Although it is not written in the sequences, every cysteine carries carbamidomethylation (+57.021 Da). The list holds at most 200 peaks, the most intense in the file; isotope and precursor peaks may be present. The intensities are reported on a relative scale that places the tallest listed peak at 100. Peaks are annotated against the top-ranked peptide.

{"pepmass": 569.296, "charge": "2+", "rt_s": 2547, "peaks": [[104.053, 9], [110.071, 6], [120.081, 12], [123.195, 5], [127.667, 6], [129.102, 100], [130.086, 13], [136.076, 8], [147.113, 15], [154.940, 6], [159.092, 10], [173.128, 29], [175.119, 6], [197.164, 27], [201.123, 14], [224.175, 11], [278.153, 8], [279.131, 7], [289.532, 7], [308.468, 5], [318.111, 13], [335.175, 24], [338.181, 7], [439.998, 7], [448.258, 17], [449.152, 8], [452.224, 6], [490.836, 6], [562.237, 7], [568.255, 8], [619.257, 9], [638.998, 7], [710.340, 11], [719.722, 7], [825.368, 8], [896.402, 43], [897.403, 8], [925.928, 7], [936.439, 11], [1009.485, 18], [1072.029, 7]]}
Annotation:
y1 +K	147.11
y2 +M	278.15
y3 +G	335.18
y4 +I	448.26
y6 +MM	710.34
y7 +D	825.37
y8 +A	896.40
y9 +I	1009.49
y1-H2O	129.10
y1-NH3	130.09
b2-H2O	224.18
internal ADM	318.11
internal ADMM	449.15
Imm-M	104.05
y8 M+1	897.40
Leading candidate: KIADMMIGMK (confident)
Molecular formula: C48H88N12O13S3
Theoretical neutral mass: 1136.5756 Da
Bonds covered: 8 of 9
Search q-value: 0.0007

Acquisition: Proteins were digested with trypsin. Mass spectrometer Q Exactive, fragmentation HCD.